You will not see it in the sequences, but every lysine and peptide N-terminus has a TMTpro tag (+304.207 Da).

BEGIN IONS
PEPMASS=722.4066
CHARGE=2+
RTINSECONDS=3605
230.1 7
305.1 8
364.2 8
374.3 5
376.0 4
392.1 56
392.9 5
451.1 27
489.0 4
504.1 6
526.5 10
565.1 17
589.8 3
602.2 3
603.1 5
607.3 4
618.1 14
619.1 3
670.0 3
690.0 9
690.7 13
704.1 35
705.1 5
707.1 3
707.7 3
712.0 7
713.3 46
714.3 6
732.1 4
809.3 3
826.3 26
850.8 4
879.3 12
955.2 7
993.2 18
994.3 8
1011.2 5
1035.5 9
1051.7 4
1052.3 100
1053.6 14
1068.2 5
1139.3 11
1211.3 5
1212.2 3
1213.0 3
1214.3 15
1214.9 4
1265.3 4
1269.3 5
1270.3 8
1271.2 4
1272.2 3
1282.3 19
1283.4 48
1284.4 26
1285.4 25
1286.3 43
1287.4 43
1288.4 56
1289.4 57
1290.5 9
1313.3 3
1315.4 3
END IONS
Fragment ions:
a1 364.2
b1 392.1
y1 451.1
b2 489.0
y6 2+ 526.5
y2 565.1
b3 618.1
b3 13C 619.1
a4 704.1
p-H2O 2+ 713.3
b4 732.1
y4-NH3 809.3
y4 826.3
b5 879.3
y5 955.2
b6 993.2
b6 13C 994.3
y6 1052.3
Assignment: SPENFNK
Confidence: 0.99
Other candidates: nothing close
Modifications: only the fixed ones
Monoisotopic mass: 1442.8015 Da
Error: -2.0 ppm
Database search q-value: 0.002

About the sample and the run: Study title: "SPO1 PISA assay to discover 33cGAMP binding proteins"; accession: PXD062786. Taxonomy: Bacillus phage SPO1. Infected lysate plus ligand (200 µM) heated 48–58 °C; soluble fraction reduced, alkylated, precipitated, trypsin/LysC digested, TMTpro 16-plex labelled, pooled, high-pH fractionated (6); Orbitrap Eclipse with FAIMS, 180-min nanoLC, SPS-MS3 quantification. Sample conditions: material: phage-infected cell lysate; extract: soluble protein after heat treatment (PISA); multiplexed conditions: buffer control, 3′3′-cGAMP 200 µM, 3′3′-cGG 200 µM; heat gradient 48–58 °C. The protease used was trypsin. Mass spectrometer: Orbitrap Eclipse. Fragmentation method: CID. Fragment m/z values are accurate only to about 0.5.